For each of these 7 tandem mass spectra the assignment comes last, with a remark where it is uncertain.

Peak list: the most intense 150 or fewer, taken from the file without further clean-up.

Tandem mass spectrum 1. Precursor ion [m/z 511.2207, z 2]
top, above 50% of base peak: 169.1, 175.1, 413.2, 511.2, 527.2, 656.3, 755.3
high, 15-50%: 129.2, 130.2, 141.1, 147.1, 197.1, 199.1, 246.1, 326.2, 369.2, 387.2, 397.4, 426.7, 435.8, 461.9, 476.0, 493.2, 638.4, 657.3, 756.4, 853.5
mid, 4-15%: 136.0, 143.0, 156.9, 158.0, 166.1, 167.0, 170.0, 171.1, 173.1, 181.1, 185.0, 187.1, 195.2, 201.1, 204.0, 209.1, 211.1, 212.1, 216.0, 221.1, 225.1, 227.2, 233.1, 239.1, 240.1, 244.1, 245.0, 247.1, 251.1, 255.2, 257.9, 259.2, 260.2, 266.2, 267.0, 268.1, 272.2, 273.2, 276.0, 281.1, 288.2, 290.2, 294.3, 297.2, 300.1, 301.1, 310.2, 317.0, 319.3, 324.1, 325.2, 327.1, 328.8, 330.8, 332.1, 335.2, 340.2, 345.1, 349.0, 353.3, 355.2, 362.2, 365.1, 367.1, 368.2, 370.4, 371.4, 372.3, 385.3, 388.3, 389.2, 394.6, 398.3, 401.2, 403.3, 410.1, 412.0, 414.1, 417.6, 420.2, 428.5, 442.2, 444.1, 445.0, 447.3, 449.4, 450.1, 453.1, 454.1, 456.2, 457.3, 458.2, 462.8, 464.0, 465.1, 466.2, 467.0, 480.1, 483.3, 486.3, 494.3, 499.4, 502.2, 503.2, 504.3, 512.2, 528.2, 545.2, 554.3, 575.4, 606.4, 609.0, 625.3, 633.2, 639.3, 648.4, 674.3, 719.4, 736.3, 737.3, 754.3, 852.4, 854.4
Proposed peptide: no peptide assigned

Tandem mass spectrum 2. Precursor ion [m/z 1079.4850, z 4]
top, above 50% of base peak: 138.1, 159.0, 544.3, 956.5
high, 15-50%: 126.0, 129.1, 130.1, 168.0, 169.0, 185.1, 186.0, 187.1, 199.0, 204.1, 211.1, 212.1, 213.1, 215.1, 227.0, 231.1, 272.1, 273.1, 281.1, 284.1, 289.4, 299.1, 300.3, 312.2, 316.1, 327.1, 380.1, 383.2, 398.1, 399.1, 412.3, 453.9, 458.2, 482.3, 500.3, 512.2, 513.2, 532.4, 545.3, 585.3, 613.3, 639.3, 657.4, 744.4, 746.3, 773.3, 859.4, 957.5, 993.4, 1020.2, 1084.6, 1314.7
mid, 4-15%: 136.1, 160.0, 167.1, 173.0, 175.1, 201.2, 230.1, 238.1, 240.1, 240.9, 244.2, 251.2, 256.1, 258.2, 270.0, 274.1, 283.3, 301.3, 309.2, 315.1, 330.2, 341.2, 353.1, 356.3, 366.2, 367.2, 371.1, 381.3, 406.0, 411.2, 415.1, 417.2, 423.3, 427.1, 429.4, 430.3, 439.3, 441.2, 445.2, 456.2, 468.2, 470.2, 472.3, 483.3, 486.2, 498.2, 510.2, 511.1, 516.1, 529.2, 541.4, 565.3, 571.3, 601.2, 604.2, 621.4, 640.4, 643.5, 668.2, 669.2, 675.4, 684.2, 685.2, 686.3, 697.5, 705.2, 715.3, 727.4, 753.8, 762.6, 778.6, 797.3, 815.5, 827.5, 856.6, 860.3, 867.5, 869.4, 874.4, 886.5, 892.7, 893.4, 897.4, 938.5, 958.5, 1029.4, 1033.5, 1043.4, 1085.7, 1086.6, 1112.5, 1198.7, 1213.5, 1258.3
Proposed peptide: no peptide assigned

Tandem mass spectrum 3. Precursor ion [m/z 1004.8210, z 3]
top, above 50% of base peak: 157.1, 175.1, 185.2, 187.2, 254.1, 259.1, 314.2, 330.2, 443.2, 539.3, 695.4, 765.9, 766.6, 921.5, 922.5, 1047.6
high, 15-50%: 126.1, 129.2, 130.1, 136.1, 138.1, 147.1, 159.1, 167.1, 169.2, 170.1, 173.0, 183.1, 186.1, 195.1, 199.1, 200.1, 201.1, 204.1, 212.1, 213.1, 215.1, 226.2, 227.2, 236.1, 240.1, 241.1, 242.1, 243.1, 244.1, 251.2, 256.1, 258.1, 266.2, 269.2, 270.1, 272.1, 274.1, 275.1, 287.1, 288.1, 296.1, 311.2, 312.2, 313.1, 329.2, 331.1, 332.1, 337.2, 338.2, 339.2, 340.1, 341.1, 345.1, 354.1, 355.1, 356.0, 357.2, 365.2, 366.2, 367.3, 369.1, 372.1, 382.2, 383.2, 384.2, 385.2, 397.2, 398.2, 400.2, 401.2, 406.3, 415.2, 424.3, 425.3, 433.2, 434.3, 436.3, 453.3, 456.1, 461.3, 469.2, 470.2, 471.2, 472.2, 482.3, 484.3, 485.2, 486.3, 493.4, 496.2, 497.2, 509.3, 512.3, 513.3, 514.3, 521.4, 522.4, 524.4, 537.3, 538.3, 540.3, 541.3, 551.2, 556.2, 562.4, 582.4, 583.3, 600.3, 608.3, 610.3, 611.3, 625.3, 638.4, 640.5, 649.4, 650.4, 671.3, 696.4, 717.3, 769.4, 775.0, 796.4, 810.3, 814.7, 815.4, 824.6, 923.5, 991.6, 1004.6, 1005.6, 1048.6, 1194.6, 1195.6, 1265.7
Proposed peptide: ALEEALSIQASPSSPPAAFGS(+79.97)PEGVGGHLR, probability 98%
PTMs: phosphorylation on S21; Mass error: +0.7 ppm
Fragment ions:
157.1  a2 or y1-H2O
175.1  y1
185.2  b2
288.1  y2
296.1  b3-H2O
314.2  b3
425.3  y3
443.2  b4
482.3  y4
514.3  b5
539.3  y5
638.4  y6
695.4  y7
766.6  y15²⁺
824.6  y8
921.5  y9
922.5  y9+i
1047.6  y11-H3PO4
1048.6  y11-H3PO4+i
1194.6  y12-H3PO4
1195.6  y12-H3PO4+i
1265.7  y13-H3PO4

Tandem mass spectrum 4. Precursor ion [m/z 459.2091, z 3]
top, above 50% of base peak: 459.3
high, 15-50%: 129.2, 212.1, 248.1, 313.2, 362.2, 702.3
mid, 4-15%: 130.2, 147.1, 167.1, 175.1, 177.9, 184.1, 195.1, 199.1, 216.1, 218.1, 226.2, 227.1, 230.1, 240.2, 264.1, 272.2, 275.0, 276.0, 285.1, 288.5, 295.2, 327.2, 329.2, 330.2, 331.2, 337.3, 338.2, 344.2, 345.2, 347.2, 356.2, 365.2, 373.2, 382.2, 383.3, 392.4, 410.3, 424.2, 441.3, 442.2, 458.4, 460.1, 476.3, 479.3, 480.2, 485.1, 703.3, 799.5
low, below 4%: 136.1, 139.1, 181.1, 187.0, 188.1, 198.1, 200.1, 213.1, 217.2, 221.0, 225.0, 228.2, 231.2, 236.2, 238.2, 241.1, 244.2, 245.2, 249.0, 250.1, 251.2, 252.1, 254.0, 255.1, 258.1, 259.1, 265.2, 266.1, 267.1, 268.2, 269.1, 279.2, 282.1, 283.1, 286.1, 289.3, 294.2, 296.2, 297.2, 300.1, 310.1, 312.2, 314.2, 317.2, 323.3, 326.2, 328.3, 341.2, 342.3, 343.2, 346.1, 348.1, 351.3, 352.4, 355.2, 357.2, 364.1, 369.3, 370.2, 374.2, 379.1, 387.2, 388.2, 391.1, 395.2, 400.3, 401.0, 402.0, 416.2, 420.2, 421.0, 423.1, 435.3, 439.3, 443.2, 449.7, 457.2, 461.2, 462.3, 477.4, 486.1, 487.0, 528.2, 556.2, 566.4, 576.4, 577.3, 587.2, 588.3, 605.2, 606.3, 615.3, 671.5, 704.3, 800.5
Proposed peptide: SKS(+79.97)PPPPEEEAK, probability 90%; else S(+79.97)KSPPPPEEEAK, probability 10%
PTMs: phosphorylation on S3; Mass error: -1.0 ppm
Fragment ions for the leading candidate:
129.2  y1-H2O
147.1  y1
216.1  b2
218.1  y2
347.2  y3
382.2  b4-H3PO4
400.3  y7²⁺
476.3  y4
477.4  y4+i
479.3  b5-H3PO4
566.4  b11-H3PO4²⁺
605.2  y5
606.3  y5+i
702.3  y6
703.3  y6+i
799.5  y7
800.5  y7+i

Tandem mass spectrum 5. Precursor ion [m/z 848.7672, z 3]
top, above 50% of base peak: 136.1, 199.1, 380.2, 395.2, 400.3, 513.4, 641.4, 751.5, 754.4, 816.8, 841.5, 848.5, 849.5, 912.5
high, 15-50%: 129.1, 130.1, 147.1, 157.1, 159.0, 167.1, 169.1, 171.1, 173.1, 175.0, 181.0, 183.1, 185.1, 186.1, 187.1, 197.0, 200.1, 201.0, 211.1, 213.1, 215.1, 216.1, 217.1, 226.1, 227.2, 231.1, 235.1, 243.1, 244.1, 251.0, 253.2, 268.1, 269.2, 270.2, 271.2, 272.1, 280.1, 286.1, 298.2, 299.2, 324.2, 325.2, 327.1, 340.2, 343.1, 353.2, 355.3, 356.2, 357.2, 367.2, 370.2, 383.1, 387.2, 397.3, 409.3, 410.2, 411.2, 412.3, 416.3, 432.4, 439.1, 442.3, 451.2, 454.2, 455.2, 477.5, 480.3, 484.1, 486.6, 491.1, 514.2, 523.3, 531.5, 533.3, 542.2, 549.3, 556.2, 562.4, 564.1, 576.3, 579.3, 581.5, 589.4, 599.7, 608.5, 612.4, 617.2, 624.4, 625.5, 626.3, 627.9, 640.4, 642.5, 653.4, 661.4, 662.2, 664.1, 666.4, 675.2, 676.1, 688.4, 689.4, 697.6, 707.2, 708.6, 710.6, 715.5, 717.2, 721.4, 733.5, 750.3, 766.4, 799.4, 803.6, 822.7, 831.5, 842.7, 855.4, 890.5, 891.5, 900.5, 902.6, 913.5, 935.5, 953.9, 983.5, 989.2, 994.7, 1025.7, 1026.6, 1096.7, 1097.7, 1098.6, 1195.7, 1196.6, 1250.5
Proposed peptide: NTETSRPS(+79.97)PEAVVALASLQLPAGR, probability 90%
PTMs: phosphorylation on S8; Mass error: +2.1 ppm
Fragment ions:
157.1  y1-H2O
175.0  y1
215.1  y2-NH3
216.1  b2
286.1  y3-NH3
400.3  y4
513.4  y5
514.2  y5+i
533.3  b5
624.4  y6-NH3
641.4  y6
642.5  y6+i
661.4  a6
675.2  b12²⁺
689.4  b6
754.4  y7
803.6  b16-H3PO4²⁺
841.5  y8
912.5  y9
913.5  y9+i
1025.7  y10
1096.7  y11
1097.7  y11+i
1195.7  y12
1250.5  b11

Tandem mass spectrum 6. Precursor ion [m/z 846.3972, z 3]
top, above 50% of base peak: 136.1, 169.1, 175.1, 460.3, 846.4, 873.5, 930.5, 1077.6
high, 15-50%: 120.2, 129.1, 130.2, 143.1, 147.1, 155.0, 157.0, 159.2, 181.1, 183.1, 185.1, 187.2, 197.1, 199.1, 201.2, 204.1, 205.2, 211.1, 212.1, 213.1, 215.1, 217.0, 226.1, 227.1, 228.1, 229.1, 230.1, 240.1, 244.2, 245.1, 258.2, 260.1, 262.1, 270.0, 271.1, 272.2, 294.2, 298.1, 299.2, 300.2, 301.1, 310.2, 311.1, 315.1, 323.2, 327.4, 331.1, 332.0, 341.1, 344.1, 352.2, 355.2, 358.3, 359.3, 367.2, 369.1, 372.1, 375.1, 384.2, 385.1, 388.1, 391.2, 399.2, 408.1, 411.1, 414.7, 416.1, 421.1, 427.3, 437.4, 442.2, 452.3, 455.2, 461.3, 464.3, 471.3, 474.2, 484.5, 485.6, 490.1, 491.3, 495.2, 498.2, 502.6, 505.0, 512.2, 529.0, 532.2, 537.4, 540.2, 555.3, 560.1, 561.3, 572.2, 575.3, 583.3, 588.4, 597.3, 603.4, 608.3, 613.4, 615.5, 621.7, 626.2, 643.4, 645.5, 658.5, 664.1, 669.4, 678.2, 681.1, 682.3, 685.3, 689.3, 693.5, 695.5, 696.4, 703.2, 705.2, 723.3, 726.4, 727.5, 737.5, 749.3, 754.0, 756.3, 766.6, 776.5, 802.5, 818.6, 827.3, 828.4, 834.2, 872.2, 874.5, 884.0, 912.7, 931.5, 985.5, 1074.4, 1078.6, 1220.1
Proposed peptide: unknown

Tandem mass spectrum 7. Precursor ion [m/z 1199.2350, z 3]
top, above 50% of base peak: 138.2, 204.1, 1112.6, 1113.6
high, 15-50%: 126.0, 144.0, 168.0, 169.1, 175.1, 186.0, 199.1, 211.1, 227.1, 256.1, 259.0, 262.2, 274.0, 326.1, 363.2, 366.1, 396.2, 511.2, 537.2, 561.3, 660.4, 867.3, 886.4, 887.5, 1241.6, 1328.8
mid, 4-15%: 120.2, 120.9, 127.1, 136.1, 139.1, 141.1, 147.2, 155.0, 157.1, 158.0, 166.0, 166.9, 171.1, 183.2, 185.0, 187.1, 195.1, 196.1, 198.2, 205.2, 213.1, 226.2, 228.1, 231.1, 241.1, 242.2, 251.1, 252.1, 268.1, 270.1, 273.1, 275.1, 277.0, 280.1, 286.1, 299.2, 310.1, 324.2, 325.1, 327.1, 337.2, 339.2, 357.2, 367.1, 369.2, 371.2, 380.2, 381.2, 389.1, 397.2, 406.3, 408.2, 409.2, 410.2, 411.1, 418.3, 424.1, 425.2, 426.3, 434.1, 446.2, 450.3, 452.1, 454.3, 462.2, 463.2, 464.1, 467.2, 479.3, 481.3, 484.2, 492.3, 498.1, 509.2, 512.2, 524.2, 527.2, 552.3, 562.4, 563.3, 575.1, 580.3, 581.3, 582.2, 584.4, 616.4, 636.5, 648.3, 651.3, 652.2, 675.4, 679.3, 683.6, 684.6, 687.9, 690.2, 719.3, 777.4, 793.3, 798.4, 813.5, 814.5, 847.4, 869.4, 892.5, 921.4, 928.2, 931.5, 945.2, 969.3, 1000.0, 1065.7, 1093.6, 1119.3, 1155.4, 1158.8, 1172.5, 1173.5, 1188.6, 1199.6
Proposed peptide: unknown

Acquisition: Derived from Mus musculus. The mass spectrometer used for acquisition was Orbitrap Fusion Lumos. Fragments were measured at unit resolution, so match them within 0.5 m/z.